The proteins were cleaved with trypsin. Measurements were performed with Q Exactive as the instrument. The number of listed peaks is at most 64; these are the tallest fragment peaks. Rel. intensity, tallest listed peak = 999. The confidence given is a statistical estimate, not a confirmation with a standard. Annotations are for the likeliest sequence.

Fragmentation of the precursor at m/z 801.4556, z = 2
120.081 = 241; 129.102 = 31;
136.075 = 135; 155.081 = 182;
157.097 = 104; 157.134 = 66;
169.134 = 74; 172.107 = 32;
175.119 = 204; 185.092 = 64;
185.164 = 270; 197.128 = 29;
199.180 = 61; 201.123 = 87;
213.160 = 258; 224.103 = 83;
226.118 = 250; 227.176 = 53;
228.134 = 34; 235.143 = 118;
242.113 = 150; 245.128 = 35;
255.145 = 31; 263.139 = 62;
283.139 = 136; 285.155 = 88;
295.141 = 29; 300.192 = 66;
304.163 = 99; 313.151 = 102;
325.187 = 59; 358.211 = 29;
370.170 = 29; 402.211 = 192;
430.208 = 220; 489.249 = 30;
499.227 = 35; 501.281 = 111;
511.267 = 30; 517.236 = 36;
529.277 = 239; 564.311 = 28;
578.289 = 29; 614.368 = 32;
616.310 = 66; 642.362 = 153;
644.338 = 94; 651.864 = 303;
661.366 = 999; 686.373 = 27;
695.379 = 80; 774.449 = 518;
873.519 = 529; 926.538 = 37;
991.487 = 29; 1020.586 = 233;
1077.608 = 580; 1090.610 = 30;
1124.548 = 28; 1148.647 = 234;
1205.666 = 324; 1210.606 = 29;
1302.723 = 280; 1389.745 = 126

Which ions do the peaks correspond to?
y1	175.119
y2	304.163
y4	564.311
y5	661.366
y6	774.449
y7	873.519
y8	1020.586
y9	1077.608
y10	1148.647
y11	1205.666
y12	1302.723
y12²⁺	651.864
y13	1389.745
y13²⁺	695.379
b2	213.160
b3	300.192
y5-NH3	644.338
y13-H2O²⁺	686.373
a2	185.164
int. PG	155.081
int. SP-CO	157.097
int. SP	185.092
int. LS	201.123
int. SPG-H2O	224.103
int. PGA	226.118
int. SPG	242.113
int. PF	245.128
int. PGAG	283.139
int. SPGA	313.151
int. IPF	358.211
int. PGAGF	430.208
int. PGAGFV	529.277
Imm-F	120.081

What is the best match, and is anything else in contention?
VLSPGAGFVIPFIER - secure, 99%

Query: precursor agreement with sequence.
Computed m/z 801.4561, giving -0.7 ppm error.